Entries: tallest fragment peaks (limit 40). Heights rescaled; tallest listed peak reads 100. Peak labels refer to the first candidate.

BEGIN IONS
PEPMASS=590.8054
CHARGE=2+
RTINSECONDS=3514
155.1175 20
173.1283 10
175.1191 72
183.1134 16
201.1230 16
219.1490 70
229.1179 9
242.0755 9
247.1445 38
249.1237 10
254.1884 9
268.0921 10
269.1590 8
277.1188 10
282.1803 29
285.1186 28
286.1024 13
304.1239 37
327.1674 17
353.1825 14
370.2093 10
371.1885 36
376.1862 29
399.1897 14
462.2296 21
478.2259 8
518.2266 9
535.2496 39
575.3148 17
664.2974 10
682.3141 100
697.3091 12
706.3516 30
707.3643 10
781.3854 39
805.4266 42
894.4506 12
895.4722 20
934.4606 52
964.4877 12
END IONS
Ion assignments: y1 (175.1191), y4 (462.2296), y5 (575.3148), y6 (706.3516), y7 (805.4266), y8 (934.4606), b2 (247.1445), b3 (376.1862), a2 (219.1490)
Rank 1: VFEVMLATDR (very high)
Monoisotopic mass: 1179.5958 Da
Precursor mass error: +0.4 ppm
Backbone bonds with an ion: 6 of 9
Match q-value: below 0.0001
Species: Bos taurus
Measured neutral mass: 1179.596 Da
Order taken from the database: V1-F2, A7-D9

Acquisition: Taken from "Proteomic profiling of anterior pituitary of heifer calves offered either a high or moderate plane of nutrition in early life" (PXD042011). The origin of the sample is Bos taurus. Conditions of this sample: material: anterior pituitary; time: 21 weeks of age. Digest: trypsin. The instrument was Q Exactive HF, and the fragmentation method was HCD.